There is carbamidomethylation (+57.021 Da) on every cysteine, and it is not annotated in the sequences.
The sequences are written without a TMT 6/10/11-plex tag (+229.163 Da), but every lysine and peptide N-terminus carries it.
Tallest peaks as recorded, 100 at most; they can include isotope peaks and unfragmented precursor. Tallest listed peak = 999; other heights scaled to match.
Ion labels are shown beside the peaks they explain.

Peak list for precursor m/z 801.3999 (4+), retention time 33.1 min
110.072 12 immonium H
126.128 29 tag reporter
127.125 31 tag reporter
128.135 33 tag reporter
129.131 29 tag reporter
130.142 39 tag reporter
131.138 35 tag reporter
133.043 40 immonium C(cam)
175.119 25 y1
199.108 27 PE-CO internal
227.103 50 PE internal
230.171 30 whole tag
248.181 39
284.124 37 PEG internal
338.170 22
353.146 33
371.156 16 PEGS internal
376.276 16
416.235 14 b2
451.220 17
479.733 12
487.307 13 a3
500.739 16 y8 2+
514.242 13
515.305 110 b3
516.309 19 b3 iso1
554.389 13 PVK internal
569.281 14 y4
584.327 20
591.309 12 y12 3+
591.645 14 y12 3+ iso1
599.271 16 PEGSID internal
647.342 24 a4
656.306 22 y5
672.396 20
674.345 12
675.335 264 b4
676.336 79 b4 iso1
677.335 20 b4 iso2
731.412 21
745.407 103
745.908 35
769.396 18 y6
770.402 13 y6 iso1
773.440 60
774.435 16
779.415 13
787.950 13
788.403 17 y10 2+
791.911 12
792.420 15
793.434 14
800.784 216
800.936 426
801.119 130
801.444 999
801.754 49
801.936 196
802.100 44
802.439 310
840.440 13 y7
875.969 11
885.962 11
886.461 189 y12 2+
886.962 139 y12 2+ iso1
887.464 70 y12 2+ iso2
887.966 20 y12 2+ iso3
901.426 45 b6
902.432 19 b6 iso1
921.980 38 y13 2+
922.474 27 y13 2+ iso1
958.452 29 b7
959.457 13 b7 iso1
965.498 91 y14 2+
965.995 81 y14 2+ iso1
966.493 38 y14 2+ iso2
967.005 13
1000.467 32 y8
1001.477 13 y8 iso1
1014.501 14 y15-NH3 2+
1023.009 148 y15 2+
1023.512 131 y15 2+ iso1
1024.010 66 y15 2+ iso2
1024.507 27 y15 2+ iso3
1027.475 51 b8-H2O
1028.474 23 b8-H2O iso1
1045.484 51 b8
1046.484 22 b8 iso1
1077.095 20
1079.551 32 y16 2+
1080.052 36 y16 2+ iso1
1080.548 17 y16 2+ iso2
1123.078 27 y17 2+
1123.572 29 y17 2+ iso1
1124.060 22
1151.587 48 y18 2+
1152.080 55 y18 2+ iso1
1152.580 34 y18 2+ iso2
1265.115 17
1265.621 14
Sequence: EGVCPEGSIDSAPVKW[Dioxidation]CALSHQER
Match confidence: high
Monoisotopic mass: 3201.5589 Da
Mass error: +3.6 ppm
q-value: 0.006
Measured neutral mass: 3201.570 Da
Order not shown by the fragments: E1-G2, P5-E6, P13-V14, K15-W16, H21-E23

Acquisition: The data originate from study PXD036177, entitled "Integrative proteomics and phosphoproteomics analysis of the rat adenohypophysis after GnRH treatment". Sampled organism(s): Rattus norvegicus. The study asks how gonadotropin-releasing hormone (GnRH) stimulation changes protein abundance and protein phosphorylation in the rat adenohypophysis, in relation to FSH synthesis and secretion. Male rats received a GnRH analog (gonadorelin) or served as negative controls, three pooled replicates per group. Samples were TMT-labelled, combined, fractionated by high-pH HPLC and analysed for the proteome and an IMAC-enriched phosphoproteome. The sample: material: adenohypophysis; multiplexed conditions: negative control and GnRH (gonadorelin) treated. Protease used: trypsin. Mass spectrometer Q Exactive HF, fragmentation HCD.